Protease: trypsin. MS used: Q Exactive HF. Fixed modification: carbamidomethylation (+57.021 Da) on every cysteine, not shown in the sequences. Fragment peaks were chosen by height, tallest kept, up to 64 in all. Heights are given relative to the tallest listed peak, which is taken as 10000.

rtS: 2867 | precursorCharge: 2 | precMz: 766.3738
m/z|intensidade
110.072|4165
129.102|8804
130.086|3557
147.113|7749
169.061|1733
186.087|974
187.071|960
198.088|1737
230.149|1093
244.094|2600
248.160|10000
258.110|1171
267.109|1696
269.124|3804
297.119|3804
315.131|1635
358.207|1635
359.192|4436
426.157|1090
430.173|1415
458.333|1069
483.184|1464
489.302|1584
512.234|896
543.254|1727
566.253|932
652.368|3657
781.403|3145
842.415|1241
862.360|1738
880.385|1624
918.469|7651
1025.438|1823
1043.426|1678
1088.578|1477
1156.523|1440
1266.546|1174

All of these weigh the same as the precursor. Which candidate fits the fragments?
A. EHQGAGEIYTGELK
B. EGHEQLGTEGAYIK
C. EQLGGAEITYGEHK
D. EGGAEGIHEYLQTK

D
Matches among the b and y ions: 2 for A, 3 for B, 2 for C and 13 for D.

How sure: almost certain
Fragment annotation:
110.072	imm. H
129.102	y1-H2O
130.086	y1-NH3
147.113	y1
169.061	b2-H2O
186.087	internal GGA
187.071	b2
230.149	y2-H2O
244.094	b3
248.160	y2
258.110	internal GAE
267.109	internal HE
297.119	b4-H2O
315.131	b4
358.207	y3-H2O
359.192	y3-NH3
426.157	b5-H2O
430.173	internal HEY
483.184	b6-H2O
489.302	y4
543.254	internal IHEY
652.368	y5
781.403	y6
862.360	b9-H2O
880.385	b9
918.469	y7
1025.438	b10-H2O
1043.426	b10
1088.578	y9
1156.523	b11